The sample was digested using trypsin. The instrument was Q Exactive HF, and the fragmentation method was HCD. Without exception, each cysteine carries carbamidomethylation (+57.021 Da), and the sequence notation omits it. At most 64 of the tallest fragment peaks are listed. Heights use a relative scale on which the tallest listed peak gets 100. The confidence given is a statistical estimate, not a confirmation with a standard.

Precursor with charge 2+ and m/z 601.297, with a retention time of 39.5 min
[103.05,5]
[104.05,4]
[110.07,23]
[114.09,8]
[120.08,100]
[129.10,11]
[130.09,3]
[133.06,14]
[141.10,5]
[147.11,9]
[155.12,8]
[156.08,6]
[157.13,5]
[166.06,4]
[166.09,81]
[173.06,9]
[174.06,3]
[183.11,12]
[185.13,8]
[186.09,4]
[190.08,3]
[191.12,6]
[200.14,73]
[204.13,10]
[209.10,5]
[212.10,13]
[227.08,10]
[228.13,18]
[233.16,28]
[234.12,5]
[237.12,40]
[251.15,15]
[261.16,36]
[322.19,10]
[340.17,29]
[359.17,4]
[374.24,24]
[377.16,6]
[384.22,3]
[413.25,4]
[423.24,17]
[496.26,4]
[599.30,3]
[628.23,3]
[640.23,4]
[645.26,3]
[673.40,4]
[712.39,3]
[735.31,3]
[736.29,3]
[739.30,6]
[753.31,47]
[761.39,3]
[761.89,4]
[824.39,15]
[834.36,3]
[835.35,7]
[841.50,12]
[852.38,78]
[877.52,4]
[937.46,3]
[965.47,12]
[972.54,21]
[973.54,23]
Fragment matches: 110.07 immonium H; 120.08 immonium F; 157.13 internal IA-CO; 166.09 y1; 185.13 internal IA; 186.09 internal AN; 209.10 internal HA; 237.12 y2; 251.15 b2; 322.19 b3; 377.16 b7(2+); 735.31 b7-H2O; 736.29 b7-NH3; 753.31 b7; 824.39 a8; 852.38 b8; 965.47 b9
Peptide call: IHANSDDVIAF (confidence 99%)
Elemental formula: C53H80N14O18 | Theoretical neutral mass: 1200.5775 Da | Matched intensity: 48% | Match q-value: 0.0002 | Measured neutral mass: 1200.579 Da | Order taken from the database: I1-H2, N4-D7